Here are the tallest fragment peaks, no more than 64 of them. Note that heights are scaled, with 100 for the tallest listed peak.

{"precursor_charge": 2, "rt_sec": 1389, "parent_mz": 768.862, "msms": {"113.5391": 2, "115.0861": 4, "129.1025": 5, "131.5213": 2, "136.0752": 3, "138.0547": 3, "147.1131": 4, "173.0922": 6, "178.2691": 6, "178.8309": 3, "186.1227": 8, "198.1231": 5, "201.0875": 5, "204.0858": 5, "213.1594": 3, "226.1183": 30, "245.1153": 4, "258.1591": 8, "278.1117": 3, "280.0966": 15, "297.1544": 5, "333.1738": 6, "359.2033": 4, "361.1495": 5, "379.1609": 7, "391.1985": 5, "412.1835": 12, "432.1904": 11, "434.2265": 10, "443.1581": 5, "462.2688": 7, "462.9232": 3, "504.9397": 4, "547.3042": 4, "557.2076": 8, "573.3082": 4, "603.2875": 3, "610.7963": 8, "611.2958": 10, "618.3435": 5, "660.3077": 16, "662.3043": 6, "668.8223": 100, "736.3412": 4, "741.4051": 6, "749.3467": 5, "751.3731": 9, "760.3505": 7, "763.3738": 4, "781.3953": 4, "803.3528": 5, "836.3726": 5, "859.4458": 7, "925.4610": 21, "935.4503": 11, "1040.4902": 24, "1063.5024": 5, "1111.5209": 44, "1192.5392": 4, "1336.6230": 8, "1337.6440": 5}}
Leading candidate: AEPQADGSYAITGEK, probability 0.99
Theoretical neutral mass: 1535.7104 Da
Share of listed intensity explained: 62%
Cleavages seen: 10 of 14
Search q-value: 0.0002
Neutral mass: 1535.709 Da
Order taken from the database: A1-E2, P3-Q4, G7-S8, G13-E14
Identified fragments: 129.1025 -> y1-H2O, 136.0752 -> immonium Y, 147.1131 -> y1, 173.0922 -> a2, 198.1231 -> int. PQ-CO, 201.0875 -> b2, 226.1183 -> int. PQ, 297.1544 -> int. PQA, 333.1738 -> y3, 379.1609 -> int. GSYA, 412.1835 -> int. PQAD, 434.2265 -> y4, 547.3042 -> y5, 611.2958 -> y12-H2O++, 618.3435 -> y6, 660.3077 -> y13-NH3++, 668.8223 -> y13++, 760.3505 -> p-NH3++, 781.3953 -> y7, 925.4610 -> y9, 1040.4902 -> y10, 1111.5209 -> y11, 1336.6230 -> y13

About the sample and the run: Digestion: trypsin. Tandem mass spectra were obtained on LTQ Orbitrap by means of HCD fragmentation.